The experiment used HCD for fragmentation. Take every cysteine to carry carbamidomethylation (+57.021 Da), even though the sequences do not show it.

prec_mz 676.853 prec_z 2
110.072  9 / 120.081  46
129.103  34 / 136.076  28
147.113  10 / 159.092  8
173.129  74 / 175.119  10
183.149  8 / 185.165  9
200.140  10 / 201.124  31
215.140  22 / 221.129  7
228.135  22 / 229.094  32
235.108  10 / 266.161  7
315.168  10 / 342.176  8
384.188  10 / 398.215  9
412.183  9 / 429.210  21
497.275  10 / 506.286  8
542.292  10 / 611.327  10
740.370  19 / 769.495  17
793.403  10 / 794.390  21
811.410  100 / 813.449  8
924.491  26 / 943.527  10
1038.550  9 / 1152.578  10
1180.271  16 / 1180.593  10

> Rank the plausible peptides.
#1 SINNIAENVNHK [very high]

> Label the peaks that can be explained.
110.072  immonium H
129.103  y1-H2O
147.113  y1
173.129  a2
200.140  IN-CO internal
201.124  b2
228.135  IN internal
229.094  NN internal
266.161  y2-H2O
315.168  b3
342.176  INN internal
398.215  y3
412.183  b4-NH3
429.210  b4
542.292  b5
611.327  y5
740.370  y6
793.403  y7-H2O
811.410  y7
924.491  y8
1152.578  y10

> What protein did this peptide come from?
Cobalamin binding intrinsic factor (CBLIF, P27352), residues 372 to 383.

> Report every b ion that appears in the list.
b2, b3, b4 and b5.